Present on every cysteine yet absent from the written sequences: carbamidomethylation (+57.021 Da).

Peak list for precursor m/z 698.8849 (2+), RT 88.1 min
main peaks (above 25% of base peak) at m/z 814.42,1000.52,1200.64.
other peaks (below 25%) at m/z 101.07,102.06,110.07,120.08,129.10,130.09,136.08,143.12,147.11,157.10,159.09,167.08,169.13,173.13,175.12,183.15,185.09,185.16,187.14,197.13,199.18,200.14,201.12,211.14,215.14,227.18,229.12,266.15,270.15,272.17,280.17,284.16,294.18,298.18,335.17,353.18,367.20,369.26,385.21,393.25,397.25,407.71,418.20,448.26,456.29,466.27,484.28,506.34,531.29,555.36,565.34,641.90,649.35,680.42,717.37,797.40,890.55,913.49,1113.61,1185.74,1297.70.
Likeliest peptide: VPSLSVPWLQDR
Confidence: confident
PTMs: none; Precursor mass error: +3.0 ppm; Explained intensity: 64%; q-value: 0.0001; From protein: Ribonuclease P protein subunit p38 (RPP38, P78345); Position in protein: 200-211; Taxon: Homo sapiens; Residues the ladder does not order: Q10-D11
Assigned peaks: y6 814.42; y8 1000.52; y10 1200.64; y1 175.12; b5-H2O 466.27; a2 169.13; b2 197.13; y7 913.49; internal-PSL-H2O 280.17; internal-PS 185.09; y9 1113.61; b3 284.16; b5 484.28; internal-SL 201.12; internal-PSLS 385.21; internal-PSL 298.18; b3-H2O 266.15; y11 2+ 649.35; immonium Q 101.07; internal-PS-H2O 167.08; internal-SL-CO 173.13; y11 1297.70; b6-H2O 565.34; y6-NH3 797.40; internal-PS-CO 157.10; y5 717.37; b4 397.25; immonium W 159.09; y6 2+ 407.71; y4 531.29; y3 418.20

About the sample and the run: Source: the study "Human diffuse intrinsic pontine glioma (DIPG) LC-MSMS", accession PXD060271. Species sampled: Homo sapiens. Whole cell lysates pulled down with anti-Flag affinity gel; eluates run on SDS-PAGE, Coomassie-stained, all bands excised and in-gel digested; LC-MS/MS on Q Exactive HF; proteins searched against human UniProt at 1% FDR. Conditions of this sample: material: cells; extract: anti-Flag immunoprecipitation. The peptides result from digestion with trypsin. Tandem mass spectra were obtained on Q Exactive HF by means of HCD fragmentation.